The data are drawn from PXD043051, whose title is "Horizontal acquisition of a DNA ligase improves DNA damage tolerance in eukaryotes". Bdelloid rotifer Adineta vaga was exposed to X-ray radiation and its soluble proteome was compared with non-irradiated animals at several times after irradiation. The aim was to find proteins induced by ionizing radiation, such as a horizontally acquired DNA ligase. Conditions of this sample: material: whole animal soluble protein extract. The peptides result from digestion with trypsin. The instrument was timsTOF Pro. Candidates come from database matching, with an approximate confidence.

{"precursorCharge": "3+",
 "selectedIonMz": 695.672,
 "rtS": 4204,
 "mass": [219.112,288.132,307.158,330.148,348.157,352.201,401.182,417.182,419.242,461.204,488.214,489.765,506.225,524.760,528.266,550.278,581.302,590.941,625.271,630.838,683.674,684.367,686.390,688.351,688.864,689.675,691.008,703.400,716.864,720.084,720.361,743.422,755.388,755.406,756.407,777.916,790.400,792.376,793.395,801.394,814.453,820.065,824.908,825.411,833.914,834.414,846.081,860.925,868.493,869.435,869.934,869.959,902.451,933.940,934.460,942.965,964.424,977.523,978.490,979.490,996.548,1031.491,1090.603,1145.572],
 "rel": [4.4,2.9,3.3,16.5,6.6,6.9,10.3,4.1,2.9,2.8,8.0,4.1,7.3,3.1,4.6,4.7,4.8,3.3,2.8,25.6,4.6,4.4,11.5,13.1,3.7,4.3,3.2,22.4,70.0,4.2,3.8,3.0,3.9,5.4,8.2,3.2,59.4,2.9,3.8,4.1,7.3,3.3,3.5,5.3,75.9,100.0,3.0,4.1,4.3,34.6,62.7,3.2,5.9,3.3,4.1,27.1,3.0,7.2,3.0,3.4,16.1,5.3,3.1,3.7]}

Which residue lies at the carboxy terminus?
R, arginine.

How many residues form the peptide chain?
A total of 18 residues.

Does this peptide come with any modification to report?
Negative.

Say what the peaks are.
419.24 y3 +PFR
703.40 y5 +QR
352.20 y5^2+
524.76 y8^2+ +ETD
581.30 y9^2+ +I
630.84 y10^2+ +V
688.35 y11^2+ +D
716.86 y12^2+ +G
790.40 y13^2+ +F
833.91 y14^2+ +S
869.44 y15^2+ +A
942.97 y16^2+ +F
978.49 y17^2+ +A
348.16 b3 +EAF
506.23 b5 +AS
801.39 y6-NH3
902.45 y7-NH3
1031.49 y8-NH3
824.91 y14-H2O^2+
825.41 y14-NH3^2+
860.93 y15-NH3^2+
934.46 y16-NH3^2+
330.15 b3-H2O
401.18 b4-H2O
488.21 b5-H2O
689.68 p-H2O^3+
219.11 internal AF
834.41 y14^2+ 13C
869.93 y15^2+ 13C

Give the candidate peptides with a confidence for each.
1. EAFASFGDVIETDQRPFR (99%)